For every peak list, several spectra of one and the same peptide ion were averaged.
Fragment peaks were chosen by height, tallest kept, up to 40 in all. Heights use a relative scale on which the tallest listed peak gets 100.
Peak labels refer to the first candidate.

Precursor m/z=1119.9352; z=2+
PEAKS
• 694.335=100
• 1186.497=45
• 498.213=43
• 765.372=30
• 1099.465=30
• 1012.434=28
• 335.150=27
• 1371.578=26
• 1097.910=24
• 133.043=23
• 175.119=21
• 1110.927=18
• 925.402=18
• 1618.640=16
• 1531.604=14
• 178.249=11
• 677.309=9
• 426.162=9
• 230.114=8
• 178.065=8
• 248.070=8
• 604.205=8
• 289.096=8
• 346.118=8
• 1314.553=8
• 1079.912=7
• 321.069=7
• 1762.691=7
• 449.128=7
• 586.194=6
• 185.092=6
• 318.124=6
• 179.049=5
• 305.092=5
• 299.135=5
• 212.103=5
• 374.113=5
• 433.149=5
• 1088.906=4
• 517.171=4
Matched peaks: 175.119 -> y1, 335.150 -> y2, 498.213 -> y3, 694.335 -> y5, 765.372 -> y6, 925.402 -> y7, 1012.434 -> y8, 1099.465 -> y9, 1186.497 -> y10, 1314.553 -> y11, 1371.578 -> y12, 1531.604 -> y13, 1618.640 -> y14, 1762.691 -> y16, 230.114 -> b2, 318.124 -> y2-NH3, 677.309 -> y5-NH3, 212.103 -> b2-H2O, 299.135 -> b3-H2O, 517.171 -> b5-NH3, 604.205 -> b6-NH3, 1110.927 -> precursor-H2O 2+, 248.070 -> internal SC(cam), 305.092 -> internal SC(cam)G, 346.118 -> internal C(cam)GQ, 433.149 -> internal SC(cam)GQ, 133.043 -> immonium C(cam)
Potential peptides:
1. QTSC(cam)GSSC(cam)GQSSSC(cam)APVYC(cam)R, 99%
Modifications: carbamidomethylation on C4, carbamidomethylation on C8, carbamidomethylation on C14 and carbamidomethylation on C19
Residues whose order the peaks leave open: Q1-T2, S3-C4, G5-S6, P16-V17

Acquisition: The sample was obtained from Homo sapiens. Note that fragmentation was by HCD.